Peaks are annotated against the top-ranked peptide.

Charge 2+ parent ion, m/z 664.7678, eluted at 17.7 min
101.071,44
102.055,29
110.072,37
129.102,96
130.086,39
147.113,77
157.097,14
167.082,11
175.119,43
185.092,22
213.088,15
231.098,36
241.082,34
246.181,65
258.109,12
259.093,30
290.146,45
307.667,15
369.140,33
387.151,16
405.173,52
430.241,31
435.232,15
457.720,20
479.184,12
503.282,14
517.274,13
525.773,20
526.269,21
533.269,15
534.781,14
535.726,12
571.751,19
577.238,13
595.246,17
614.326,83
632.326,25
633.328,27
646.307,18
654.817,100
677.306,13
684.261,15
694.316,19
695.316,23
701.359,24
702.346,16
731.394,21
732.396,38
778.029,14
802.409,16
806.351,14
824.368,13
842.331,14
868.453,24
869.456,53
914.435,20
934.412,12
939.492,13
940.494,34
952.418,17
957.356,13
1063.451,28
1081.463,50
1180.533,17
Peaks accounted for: 102.055 is a1 | 175.119 is y1 | 231.098 is a2 | 241.082 is b2-H2O | 259.093 is b2 | 290.146 is y2 | 405.173 is y3 | 479.184 is y8 2+ | 533.269 is y4 | 535.726 is y9 2+ | 684.261 is y5 | 842.331 is y7 | 957.356 is y8
Peptide: EELDSAC[+47.9847]KDDR - probable
Modified residues: trioxidation on C7
Monoisotopic mass: 1327.5198 Da
Bonds covered: 8 of 10
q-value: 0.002
From protein: Tensin-3 (Tns3, Q5SSZ5)
Residues: 277-287
Protein's organism: Mus musculus
Residues the ladder does not order: S5-A6

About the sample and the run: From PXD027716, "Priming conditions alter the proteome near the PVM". The sample derives from Mus musculus. Proteins were cut into peptides with trypsin. Setup: Q Exactive HF, HCD.